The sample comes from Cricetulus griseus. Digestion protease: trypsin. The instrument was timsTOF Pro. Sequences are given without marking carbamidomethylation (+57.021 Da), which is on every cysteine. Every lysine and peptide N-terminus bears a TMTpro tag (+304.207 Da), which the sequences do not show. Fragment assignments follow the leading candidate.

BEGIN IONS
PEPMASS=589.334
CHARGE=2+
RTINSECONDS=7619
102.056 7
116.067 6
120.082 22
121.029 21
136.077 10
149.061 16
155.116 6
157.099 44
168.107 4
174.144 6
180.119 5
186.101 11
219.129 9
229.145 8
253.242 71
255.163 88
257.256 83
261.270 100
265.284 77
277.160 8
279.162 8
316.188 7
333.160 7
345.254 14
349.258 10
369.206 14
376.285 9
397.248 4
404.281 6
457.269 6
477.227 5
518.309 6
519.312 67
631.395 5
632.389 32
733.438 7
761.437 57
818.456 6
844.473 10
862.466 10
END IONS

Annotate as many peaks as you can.
519.312 b(2); 761.437 b(4); 632.389 b(3); 844.473 b(5)-H2O; 376.285 a(1); 102.056 immonium E; 316.188 y(3); 733.438 a(4); 404.281 b(1)

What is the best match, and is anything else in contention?
VDLETPSL - 95%

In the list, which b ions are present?
b1, b2, b3 and b4.

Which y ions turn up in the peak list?
y3.

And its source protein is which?
Neuroblast differentiation-associated protein AHNAK isoform X20 (Ahnak, A0A9J7GVT0), residues 4627 to 4634 (not unique: other genes encoding it, 1).

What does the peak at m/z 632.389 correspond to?
Identity of m/z 632.389: b(3) - the first 3 residues (VDL), charge 1+.